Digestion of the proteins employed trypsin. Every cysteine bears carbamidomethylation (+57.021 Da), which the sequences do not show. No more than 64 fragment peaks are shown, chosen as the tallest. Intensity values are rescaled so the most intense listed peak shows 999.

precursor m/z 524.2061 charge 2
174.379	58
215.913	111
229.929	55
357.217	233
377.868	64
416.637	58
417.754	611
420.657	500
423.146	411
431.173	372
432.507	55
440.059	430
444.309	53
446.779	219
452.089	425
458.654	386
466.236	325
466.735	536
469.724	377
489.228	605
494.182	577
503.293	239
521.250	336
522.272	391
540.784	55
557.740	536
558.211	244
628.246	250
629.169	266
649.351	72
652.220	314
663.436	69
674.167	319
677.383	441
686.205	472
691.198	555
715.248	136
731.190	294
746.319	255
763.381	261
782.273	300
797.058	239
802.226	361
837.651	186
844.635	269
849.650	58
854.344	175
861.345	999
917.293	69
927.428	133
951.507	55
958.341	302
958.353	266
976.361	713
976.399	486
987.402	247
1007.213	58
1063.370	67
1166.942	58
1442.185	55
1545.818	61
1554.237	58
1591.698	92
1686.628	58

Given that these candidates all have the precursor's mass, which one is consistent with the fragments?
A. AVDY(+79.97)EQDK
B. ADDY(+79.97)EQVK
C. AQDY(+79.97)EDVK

Chosen: B (ADDY(+79.97)EQVK). Match counts for b and y ions: 1 for A, 6 for B and 2 for C.

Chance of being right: 99%
Explained peaks: y5 = 746.319 | y6 = 861.345 | y6(2+) = 431.173 | y7 = 976.361 | b5 = 674.167 | b6 = 802.226 | y3-17 = 357.217 | y7-18 = 958.353